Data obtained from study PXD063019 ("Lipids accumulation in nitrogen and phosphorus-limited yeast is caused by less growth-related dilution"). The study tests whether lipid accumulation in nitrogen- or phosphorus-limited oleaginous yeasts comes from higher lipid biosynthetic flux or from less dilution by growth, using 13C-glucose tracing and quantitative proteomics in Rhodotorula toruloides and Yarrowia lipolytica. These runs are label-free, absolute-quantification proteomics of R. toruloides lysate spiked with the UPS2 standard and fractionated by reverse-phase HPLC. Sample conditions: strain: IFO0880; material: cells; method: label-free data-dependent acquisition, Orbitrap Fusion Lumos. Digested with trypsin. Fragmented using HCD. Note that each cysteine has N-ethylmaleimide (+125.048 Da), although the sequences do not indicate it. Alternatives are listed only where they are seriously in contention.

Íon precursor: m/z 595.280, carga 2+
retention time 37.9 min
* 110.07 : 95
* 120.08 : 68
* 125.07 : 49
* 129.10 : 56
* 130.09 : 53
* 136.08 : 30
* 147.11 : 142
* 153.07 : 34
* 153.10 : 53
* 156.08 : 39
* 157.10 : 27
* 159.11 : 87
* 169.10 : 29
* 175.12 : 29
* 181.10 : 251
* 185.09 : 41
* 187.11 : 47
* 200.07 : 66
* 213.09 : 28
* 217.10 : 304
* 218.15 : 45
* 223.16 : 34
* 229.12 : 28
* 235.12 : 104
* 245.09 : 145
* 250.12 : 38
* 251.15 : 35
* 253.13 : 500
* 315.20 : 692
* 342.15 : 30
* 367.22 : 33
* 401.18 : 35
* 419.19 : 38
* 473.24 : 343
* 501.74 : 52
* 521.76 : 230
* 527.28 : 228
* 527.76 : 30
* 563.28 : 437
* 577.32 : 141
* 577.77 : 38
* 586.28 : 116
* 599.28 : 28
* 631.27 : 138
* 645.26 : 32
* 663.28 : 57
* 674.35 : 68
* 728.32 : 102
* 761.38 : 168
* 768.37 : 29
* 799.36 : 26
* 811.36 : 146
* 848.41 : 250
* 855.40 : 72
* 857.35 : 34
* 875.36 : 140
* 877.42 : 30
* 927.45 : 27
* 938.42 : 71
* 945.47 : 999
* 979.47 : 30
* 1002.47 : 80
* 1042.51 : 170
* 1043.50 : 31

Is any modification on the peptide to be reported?
Yes. Mods: oxidation on M1.

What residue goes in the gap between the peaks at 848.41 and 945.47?
The gap amounts to 97.06; the matching residue is proline (P) at residue mass 97.05.

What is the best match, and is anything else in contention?
M(ox)PPSSFPDPAK
P(correct): 99%

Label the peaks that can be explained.
147.11 -> y1, 218.15 -> y2, 315.20 -> y3, 527.28 -> y5, 674.35 -> y6, 761.38 -> y7, 848.41 -> y8, 945.47 -> y9, 473.24 -> y9(2+), 1042.51 -> y10, 521.76 -> y10(2+), 245.09 -> b2, 342.15 -> b3, 663.28 -> b6, 875.36 -> b8, 129.10 -> y1-H2O, 130.09 -> y1-NH3, 927.45 -> y9-H2O, 181.10 -> b2-CH4SO, 599.28 -> b6-CH4SO, 645.26 -> b6-H2O, 811.36 -> b8-CH4SO, 857.35 -> b8-H2O, 217.10 -> a2, 563.28 -> p-CH4SO(2+), 586.28 -> p-H2O(2+), 157.10 -> int(PS-CO), 169.10 -> int(PA), 185.09 -> int(PS), 213.09 -> int(PD), 419.19 -> int(PSSF), 631.27 -> int(PSSFPD), 120.08 -> imm(F)

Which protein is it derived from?
FGENESH: predicted gene_2.115 protein (FGENESH: predicted gene_2.115, A0A0K3C992, Rhodotorula toruloides), residues 157 to 167; the same sequence is also encoded elsewhere (other genes: 1).

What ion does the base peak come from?
The ion y9 gives the peak at m/z 945.47; it corresponds to the last 9 residues (PSSFPDPAK), charge 1+.